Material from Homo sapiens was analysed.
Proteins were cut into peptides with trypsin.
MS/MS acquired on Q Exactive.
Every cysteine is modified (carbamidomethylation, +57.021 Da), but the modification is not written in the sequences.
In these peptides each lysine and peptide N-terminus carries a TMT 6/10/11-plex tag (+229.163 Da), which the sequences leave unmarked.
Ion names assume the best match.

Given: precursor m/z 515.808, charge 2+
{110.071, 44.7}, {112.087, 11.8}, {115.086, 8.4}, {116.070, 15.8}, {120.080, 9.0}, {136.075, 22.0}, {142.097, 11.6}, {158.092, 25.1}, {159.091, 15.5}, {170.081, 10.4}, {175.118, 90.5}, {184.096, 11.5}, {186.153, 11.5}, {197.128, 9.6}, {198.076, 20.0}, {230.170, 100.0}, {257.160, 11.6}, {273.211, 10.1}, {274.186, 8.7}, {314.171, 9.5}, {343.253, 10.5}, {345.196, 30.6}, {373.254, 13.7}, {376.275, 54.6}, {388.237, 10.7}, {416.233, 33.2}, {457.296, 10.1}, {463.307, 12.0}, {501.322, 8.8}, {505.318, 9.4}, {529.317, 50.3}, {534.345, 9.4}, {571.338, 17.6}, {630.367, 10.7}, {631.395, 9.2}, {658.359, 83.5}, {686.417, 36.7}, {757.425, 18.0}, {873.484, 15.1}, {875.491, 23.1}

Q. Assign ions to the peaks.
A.
* 112.09 = imm. R-NH3
* 158.09 = y1-NH3
* 175.12 = y1
* 230.17 = whole tag
* 257.16 = y2-NH3
* 274.19 = y2
* 314.17 = AIQ[Deamidated] internal
* 345.20 = b1
* 373.25 = y3
* 388.24 = a2
* 416.23 = b2
* 501.32 = a3
* 529.32 = b3
* 630.37 = a4
* 658.36 = b4
* 686.42 = y6
* 757.43 = b5

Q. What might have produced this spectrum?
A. DAIQ[Deamidated]VVR (confident, 99%)

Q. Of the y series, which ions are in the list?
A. y1, y2, y3 and y6.

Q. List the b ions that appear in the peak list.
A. b1, b2, b3, b4 and b5.

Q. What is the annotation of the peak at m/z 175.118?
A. What appears at m/z 175.118 is y1, namely the last residue (R), charge 1+.